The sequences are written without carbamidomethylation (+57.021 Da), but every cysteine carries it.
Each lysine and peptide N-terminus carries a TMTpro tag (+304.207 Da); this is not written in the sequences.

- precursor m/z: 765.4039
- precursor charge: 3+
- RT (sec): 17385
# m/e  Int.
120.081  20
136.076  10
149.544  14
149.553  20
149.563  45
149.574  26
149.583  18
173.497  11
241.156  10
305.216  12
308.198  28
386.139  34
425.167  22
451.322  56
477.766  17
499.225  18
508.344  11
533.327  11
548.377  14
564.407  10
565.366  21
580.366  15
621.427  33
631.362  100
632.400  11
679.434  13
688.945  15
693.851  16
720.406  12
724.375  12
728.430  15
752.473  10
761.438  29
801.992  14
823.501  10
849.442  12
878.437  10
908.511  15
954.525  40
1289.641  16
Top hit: DLVEFPPDDIEVVYSPR (confidence 0.90)
Monoisotopic mass: 2293.1803 Da; Mass error: +4.2 ppm; Share of listed intensity explained: 20%; Cleavages seen: 7 of 16; Order taken from the database: D1-L2, P7-I10, V12-R17
Fragment matches: {"y6": 720.406, "y7": 849.442, "y11": 1289.641, "y12^2+": 693.851, "b2": 533.327, "b3": 632.400, "b4": 761.438, "b5": 908.511, "immonium F": 120.081, "immonium Y": 136.076, "whole tag": 305.216}

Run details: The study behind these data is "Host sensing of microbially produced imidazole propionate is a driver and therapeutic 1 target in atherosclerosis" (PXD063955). The sample under study is from Mus musculus. Proteolysis: trypsin. MS instrument: Orbitrap Fusion | fragmentation: HCD.